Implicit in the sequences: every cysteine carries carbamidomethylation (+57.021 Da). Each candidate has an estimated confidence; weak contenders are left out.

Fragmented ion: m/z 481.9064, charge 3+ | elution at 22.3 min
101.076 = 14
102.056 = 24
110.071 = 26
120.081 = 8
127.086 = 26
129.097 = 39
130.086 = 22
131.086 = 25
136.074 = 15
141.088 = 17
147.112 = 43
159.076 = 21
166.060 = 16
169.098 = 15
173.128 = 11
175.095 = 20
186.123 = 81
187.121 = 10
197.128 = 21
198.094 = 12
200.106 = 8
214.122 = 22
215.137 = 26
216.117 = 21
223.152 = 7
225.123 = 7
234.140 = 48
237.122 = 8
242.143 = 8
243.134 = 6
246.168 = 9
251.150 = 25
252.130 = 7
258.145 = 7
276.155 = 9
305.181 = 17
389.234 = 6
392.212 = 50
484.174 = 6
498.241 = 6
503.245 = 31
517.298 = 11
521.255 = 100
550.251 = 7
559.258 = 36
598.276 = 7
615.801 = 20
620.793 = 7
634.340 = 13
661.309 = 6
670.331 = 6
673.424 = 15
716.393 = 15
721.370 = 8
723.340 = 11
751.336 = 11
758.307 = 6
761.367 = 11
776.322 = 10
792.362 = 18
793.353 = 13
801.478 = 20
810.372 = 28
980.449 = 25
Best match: NVIHGSDSIESASK, 0.99
Modifications: none
Calculated mass: 1442.7001 Da
Share of listed intensity explained: 55%
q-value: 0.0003
Measured neutral mass: 1442.697 Da
Identified fragments:
521.255,y5
186.123,a2
392.212,y4
147.112,y1
559.258,y11++
503.245,y5-H2O
810.372,b8
215.137,int. IE-CO
110.071,immonium H
251.150,int. IH
980.449,y10
102.056,immonium E
130.086,y1-NH3
159.076,int. SA
615.801,y12++
792.362,b8-H2O
305.181,y3
634.340,y6
793.353,b8-NH3
723.340,b7
721.370,y7
225.123,int. IE-H2O
550.251,y11-H2O++
243.134,int. IE

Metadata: The biological source of the sample is Musa AAB Group. Lyophilized fruit pulp; phenol extraction with ammonium acetate precipitation; 20 µg protein trypsin digested, C18 spin column cleanup; Ultimate 3000 UPLC with Q Exactive Orbitrap; label-free quantification in Progenesis with Mascot search. The protein sample was treated with trypsin for digestion. For these measurements the instrument was Q Exactive.